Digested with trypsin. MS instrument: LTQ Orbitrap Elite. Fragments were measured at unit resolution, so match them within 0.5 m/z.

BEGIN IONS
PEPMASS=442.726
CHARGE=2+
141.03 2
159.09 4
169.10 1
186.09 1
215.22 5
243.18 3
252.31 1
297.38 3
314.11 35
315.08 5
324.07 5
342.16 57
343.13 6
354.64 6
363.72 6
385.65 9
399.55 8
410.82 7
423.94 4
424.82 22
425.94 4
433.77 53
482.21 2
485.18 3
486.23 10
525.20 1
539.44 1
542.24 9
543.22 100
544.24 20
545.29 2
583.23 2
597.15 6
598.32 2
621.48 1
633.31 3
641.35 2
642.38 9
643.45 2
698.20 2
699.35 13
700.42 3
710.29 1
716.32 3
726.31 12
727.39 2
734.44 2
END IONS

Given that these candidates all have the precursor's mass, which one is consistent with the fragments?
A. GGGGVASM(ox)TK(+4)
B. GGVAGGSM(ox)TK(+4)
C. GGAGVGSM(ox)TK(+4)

Answer: C
b and y ion matches: 6 for A, 8 for B and 12 for C.

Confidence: 99%
Ions assigned: 186.09 b3; 215.22 a4; 243.18 b4; 324.07 b5-18; 342.16 b5; 385.65 y8^2+; 433.77 precursor-18^2+; 486.23 y4 or b7; 543.22 y5; 544.24 y5 13C; 633.31 b8; 642.38 y6; 643.45 y6 13C; 699.35 y7; 700.42 y7 13C; 716.32 b9-18